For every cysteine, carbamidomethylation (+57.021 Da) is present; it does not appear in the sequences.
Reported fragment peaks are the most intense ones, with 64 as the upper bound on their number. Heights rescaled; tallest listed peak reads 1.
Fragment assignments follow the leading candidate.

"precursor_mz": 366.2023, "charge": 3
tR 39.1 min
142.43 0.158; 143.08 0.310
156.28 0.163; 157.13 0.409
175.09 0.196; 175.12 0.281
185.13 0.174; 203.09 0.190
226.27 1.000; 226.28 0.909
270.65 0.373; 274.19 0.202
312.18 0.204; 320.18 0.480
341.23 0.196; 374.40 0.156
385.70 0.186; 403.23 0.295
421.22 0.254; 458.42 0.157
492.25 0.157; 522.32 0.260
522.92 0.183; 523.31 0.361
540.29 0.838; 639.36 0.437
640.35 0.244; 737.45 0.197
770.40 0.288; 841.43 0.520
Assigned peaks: 175.12 -> y1 | 274.19 -> y2 | 403.23 -> y3 | 540.29 -> y4 | 270.65 -> y4²⁺ | 639.36 -> y5 | 320.18 -> y5²⁺ | 770.40 -> y6 | 385.70 -> y6²⁺ | 841.43 -> y7 | 421.22 -> y7²⁺ | 143.08 -> b2 | 157.13 -> AL-CO internal | 175.09 -> AM-CO internal | 185.13 -> AL internal | 203.09 -> AM internal
Peptide matches:
1) AALAMVHEVR (confidence 0.99)
Modified residues: none | Error: -0.8 ppm | Backbone bonds with an ion: 8 of 9 | Neutral mass: 1095.585 Da

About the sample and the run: Species in the dataset: Synechocystis sp. PCC 6803 and Chlamydomonas reinhardtii. Digitonin lysis, anti-VIPP1 (Protein A Dynabeads) or anti-FLAG M2 immunoprecipitation, SDS-PAGE, in-gel reduction, alkylation and trypsin digestion; nano-LC C18 with Orbitrap Exploris 480 FAIMS DDA or Orbitrap Astral DIA. Sample conditions: extract: co-immunoprecipitation eluate, in-gel trypsin digest. Cleavage enzyme: trypsin. Method used for fragmentation: HCD.